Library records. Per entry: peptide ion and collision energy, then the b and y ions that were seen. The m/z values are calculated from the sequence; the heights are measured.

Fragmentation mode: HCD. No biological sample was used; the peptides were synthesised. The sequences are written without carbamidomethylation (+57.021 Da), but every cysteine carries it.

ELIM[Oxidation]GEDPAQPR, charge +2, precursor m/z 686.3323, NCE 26
175.119	9 y(1)+
243.134	44 b(2)+
272.172	76 y(2)+
356.218	17 b(3)+
400.230	13 y(3)+
471.267	4 y(4)+
503.253	12 b(4)+
508.727	45 y(9)++
565.269	73 y(10)++
568.320	92 y(5)+
683.347	33 y(6)+
689.317	6 b(6)+
804.344	9 b(7)+
812.390	13 y(7)+
869.411	100 y(8)+
972.434	6 b(9)+
1016.447	72 y(9)+
1100.493	11 b(10)+
1129.531	18 y(10)+

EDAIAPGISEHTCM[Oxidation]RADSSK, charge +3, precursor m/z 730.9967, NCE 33
147.113	2 y(1)+
234.145	1 y(2)+
245.077	18 b(2)+
316.114	38 b(3)+
321.177	7 y(3)+
429.198	7 b(4)+
436.204	1 y(4)+
500.235	2 b(5)+
507.241	1 y(5)+
604.761	2 y(10)++
654.309	2 b(7)+
663.342	1 y(6)+
669.282	2 y(11)++
712.798	9 y(12)++
769.340	3 y(13)++
797.851	11 y(14)++
846.377	100 y(15)++
881.896	45 y(16)++
938.438	7 y(17)++
970.408	2 y(8)+
973.957	5 y(18)++
1071.456	4 y(9)+
1208.515	3 y(10)+
1424.589	2 y(12)+

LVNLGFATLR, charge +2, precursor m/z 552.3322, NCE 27
175.119	2 y(1)+
213.160	29 b(2)+
288.203	1 y(2)+
327.203	40 b(3)+
389.251	5 y(3)+
440.287	6 b(4)+
446.256	4 y(8)++
460.288	12 y(4)+
495.790	2 y(9)++
497.308	2 b(5)+
607.356	17 y(5)+
644.377	1 b(6)+
664.378	89 y(6)+
777.462	22 y(7)+
891.505	100 y(8)+
990.573	5 y(9)+

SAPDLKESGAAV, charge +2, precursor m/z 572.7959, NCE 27
118.086	6 y(1)+
159.076	6 b(2)+
189.123	9 y(2)+
256.129	1 b(3)+
260.160	1 y(3)+
317.182	1 y(4)+
371.156	1 b(4)+
371.193	1 b(7)++
404.214	1 y(5)+
478.738	1 b(10)++
484.240	1 b(5)+
493.761	100 y(10)++
514.256	1 b(11)++
529.280	1 y(11)++
533.257	1 y(6)+
612.335	1 b(6)+
661.352	3 y(7)+
741.378	1 b(7)+
774.436	4 y(8)+
828.410	1 b(8)+
885.431	1 b(9)+
889.463	5 y(9)+
956.468	5 b(10)+
986.515	13 y(10)+
1027.505	4 b(11)+

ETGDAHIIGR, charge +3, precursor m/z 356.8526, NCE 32
175.119	21 y(1)+
232.140	21 y(2)+
298.187	44 y(5)++
333.706	20 y(6)++
345.224	69 y(3)+
391.219	8 y(7)++
419.730	28 y(8)++
458.309	100 y(4)+
470.254	3 y(9)++
595.367	21 y(5)+
666.405	6 y(6)+
781.432	2 y(7)+
838.453	1 y(8)+

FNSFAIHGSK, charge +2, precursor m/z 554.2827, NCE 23
147.113	5 y(1)+
234.145	3 y(2)+
262.119	80 b(2)+
291.166	22 y(3)+
349.151	19 b(3)+
423.727	20 y(8)++
428.225	28 y(4)+
480.749	36 y(9)++
496.219	3 b(4)+
541.309	19 y(5)+
567.256	5 b(5)+
612.346	37 y(6)+
680.340	3 b(6)+
759.415	32 y(7)+
817.399	12 b(7)+
846.447	100 y(8)+
874.421	2 b(8)+
960.490	14 y(9)+

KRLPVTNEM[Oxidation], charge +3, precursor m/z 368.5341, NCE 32
166.053	100 y(1)+
248.174	16 b(4)++
285.203	29 b(2)+
297.708	11 b(5)++
348.232	6 b(6)++
398.287	18 b(3)+
405.253	38 b(7)++
469.775	6 b(8)++
495.340	4 b(4)+
594.409	32 b(5)+
695.456	19 b(6)+
809.499	21 b(7)+

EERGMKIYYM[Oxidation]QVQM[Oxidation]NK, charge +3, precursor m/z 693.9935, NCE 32
147.113	34 y(1)+
261.156	50 y(2)+
366.179	9 b(6)++
408.191	37 y(3)+
415.194	13 b(3)+
422.721	40 b(7)++
455.710	10 y(7)++
504.253	36 b(8)++
536.250	40 y(4)+
537.241	19 y(8)++
585.784	17 b(9)++
603.255	39 b(5)+
635.318	53 y(5)+
659.302	16 b(10)++
723.331	27 b(11)++
731.350	100 b(6)+
763.377	41 y(6)+
772.865	28 b(12)++
804.883	8 y(12)++
836.895	16 b(13)++
844.435	52 b(7)+
910.412	32 y(7)+
910.412	32 b(14)++
967.434	4 b(15)++
1007.498	38 b(8)+
1073.475	19 y(8)+
1170.561	16 b(9)+
1236.539	9 y(9)+
1317.597	4 b(10)+

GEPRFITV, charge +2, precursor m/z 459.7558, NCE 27
118.086	27 y(1)+
187.071	32 b(2)+
219.134	45 y(2)+
294.150	1 b(5)++
332.218	1 y(3)+
350.692	3 b(6)++
366.724	31 y(6)++
401.216	7 b(7)++
431.245	1 y(7)++
440.225	3 b(4)+
479.286	1 y(4)+
587.294	7 b(5)+
635.388	2 y(5)+
700.378	44 b(6)+
732.440	100 y(6)+
801.425	28 b(7)+

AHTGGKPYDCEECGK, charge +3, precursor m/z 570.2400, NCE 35
147.113	6 y(1)+
204.134	18 y(2)+
209.103	100 b(2)+
310.151	11 b(3)+
364.165	27 y(3)+
493.208	9 y(4)+
579.216	11 y(9)++
622.250	9 y(5)+
700.284	16 y(12)++
750.808	56 y(13)++
782.281	25 y(6)+
897.308	14 y(7)+
1157.424	57 y(9)+

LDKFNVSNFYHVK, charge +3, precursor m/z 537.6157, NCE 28
147.113	37 y(1)+
229.118	27 b(2)+
246.181	26 y(2)+
347.190	13 y(5)++
359.200	11 b(6)++
383.240	17 y(3)+
402.716	17 b(7)++
404.211	9 y(6)++
447.727	33 y(7)++
504.282	14 b(4)+
546.303	52 y(4)+
618.325	62 b(5)+
627.817	17 y(10)++
683.333	28 b(11)++
691.864	42 y(11)++
693.372	61 y(5)+
717.393	51 b(6)+
732.867	17 b(12)++
749.378	100 y(12)++
807.415	86 y(6)+
894.447	65 y(7)+
918.468	16 b(8)+